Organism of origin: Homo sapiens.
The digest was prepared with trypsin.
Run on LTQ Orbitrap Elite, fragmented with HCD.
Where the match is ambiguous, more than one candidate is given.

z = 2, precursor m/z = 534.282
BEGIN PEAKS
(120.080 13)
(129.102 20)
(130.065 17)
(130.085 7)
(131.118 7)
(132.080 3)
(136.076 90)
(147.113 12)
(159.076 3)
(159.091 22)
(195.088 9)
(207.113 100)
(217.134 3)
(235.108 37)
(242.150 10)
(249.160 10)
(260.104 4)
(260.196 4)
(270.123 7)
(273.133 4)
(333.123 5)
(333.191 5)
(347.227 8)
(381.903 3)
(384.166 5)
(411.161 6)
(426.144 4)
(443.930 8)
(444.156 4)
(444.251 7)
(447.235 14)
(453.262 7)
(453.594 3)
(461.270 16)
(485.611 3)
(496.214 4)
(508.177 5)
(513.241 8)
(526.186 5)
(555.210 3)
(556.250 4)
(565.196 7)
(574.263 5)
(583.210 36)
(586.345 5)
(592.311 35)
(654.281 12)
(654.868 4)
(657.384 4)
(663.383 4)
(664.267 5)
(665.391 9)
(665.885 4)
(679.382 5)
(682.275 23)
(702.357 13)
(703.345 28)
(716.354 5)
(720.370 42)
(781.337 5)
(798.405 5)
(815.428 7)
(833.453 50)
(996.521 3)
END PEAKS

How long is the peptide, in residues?
The peptide is 9 residues long.

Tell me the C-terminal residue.
Lysine (K)

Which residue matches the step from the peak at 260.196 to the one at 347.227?
For a gap of 87.031, the match is serine (S), with residue mass 87.032.

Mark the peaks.
m/z 129.102: y1-H2O
m/z 130.085: y1-NH3
m/z 136.076: imm Y
m/z 147.113: y1
m/z 207.113: a2
m/z 235.108: b2
m/z 242.150: int(LQ)
m/z 260.104: int(QM)
m/z 260.196: y2
m/z 333.123: int(MNS)
m/z 347.227: y3
m/z 461.270: y4
m/z 592.311: y5
m/z 702.357: y6-H2O
m/z 703.345: y6-NH3
m/z 720.370: y6
m/z 833.453: y7
m/z 996.521: y8

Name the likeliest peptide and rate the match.
AYLQMNSLK - 99%

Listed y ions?
y1, y2, y3, y4, y5, y6, y7 and y8.

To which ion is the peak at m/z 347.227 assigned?
The ion y3 gives the peak at m/z 347.227; it corresponds to the last 3 residues (SLK), charge 1+.

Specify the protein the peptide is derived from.
Immunoglobulin heavy variable 3-49 (IGHV3-49, A0A0A0MS15), residues 100 to 108; number of other genes with the same peptide: 1.

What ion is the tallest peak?
The peak at m/z 207.113 is a2: the first 2 residues (AY), charge 1+, minus CO.